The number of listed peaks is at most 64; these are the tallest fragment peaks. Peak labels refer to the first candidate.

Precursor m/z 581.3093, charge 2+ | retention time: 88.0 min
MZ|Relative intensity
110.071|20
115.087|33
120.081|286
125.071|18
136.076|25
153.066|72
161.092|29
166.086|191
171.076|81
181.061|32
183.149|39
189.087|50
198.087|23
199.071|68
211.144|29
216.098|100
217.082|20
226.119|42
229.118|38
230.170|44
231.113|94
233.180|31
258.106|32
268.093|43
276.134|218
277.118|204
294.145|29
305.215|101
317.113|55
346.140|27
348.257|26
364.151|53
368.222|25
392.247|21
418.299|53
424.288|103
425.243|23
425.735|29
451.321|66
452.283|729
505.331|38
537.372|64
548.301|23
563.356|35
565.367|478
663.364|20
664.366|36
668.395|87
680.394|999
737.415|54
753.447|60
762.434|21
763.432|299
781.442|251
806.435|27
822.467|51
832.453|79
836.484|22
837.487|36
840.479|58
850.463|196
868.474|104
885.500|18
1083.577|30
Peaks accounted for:
m/z 166.09: y1
m/z 294.15: y2
m/z 452.28: b1
m/z 565.37: b2
m/z 680.39: b3
m/z 781.44: b4
m/z 868.47: b5
m/z 276.13: y2-H2O
m/z 277.12: y2-NH3
m/z 364.15: y3-NH3
m/z 763.43: b4-H2O
m/z 850.46: b5-H2O
m/z 424.29: a1
m/z 537.37: a2
m/z 753.45: a4
m/z 840.48: a5
m/z 161.09: int. TS-CO
m/z 171.08: int. TS-H2O
m/z 189.09: int. TS
m/z 198.09: int. SQ-H2O
m/z 199.07: int. DT-H2O
m/z 216.10: int. SQ
m/z 217.08: int. DT
m/z 229.12: int. ID
m/z 120.08: immonium F
m/z 305.22: cleaved tag
Rank 1: (+304.21)-FIDTSQF
Confidence: very high
Alternatives: none
Monoisotopic mass: 1160.6038 Da
Cleavages seen: 6 of 6
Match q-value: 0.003
Precursor neutral mass: 1160.604 Da
Peptide ends: one end was not made by the enzyme

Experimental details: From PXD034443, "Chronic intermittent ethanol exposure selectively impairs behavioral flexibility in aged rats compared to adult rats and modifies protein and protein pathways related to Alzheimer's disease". The sample under study is from Rattus norvegicus. The sample: material: hippocampus; time: aged (70 weeks old at start); tmt mix: ethanol gavage and water gavage rats; fraction: 4. Digestion was done with trypsin. Tandem mass spectra were obtained on Q Exactive HF.